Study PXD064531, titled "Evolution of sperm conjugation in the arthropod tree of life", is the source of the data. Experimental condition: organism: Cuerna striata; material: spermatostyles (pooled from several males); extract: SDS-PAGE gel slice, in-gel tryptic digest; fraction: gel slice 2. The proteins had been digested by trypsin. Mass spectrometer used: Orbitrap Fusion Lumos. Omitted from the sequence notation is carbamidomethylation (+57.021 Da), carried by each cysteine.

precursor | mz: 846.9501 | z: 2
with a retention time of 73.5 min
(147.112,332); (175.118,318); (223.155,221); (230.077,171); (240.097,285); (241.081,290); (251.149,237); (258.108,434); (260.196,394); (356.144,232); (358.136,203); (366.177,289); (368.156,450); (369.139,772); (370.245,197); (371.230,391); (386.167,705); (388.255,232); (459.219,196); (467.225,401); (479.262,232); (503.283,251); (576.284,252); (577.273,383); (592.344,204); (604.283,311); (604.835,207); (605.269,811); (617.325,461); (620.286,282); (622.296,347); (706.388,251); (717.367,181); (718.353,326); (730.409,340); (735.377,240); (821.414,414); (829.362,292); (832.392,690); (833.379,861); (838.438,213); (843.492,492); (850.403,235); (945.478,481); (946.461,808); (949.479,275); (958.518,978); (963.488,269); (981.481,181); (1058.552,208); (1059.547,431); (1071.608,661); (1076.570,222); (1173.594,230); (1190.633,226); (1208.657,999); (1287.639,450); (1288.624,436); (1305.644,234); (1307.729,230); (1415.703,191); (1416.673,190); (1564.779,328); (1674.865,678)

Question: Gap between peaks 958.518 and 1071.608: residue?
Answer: Here the gap is 113.090, a match for leucine or isoleucine (L/I) with its residue mass of 113.084.

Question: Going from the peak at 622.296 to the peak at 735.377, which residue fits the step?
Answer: The distance between the peaks is 113.081, which fits the residue mass of leucine or isoleucine (L/I), 113.084.

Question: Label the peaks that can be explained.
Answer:
- 147.112: y1
- 260.196: y2
- 388.255: y3
- 503.283: y4
- 617.325: y5
- 730.409: y6
- 843.492: y7
- 958.518: y8
- 1071.608: y9
- 1208.657: y10
- 604.835: y10^2
- 1307.729: y11
- 258.108: b2
- 386.167: b3
- 622.296: b5
- 735.377: b6
- 850.403: b7
- 963.488: b8
- 1076.570: b9
- 1305.644: b11
- 370.245: y3-H2O
- 371.230: y3-NH3
- 240.097: b2-H2O
- 241.081: b2-NH3
- 368.156: b3-H2O
- 369.139: b3-NH3
- 467.225: b4-H2O
- 604.283: b5-H2O
- 605.269: b5-NH3
- 718.353: b6-NH3
- 832.392: b7-H2O
- 833.379: b7-NH3
- 945.478: b8-H2O
- 946.461: b8-NH3
- 1058.552: b9-H2O
- 1059.547: b9-NH3
- 1173.594: b10-NH3
- 1287.639: b11-H2O
- 1288.624: b11-NH3
- 1416.673: b12-NH3
- 838.438: p-NH3^2
- 223.155: internal-HI-CO
- 230.077: internal-ND
- 251.149: internal-HI
- 358.136: internal-NDQ
- 366.177: internal-HID
- 479.262: internal-HIDL

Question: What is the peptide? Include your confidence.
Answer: QEQVHIDLLNDQLK
Assignment confidence: very high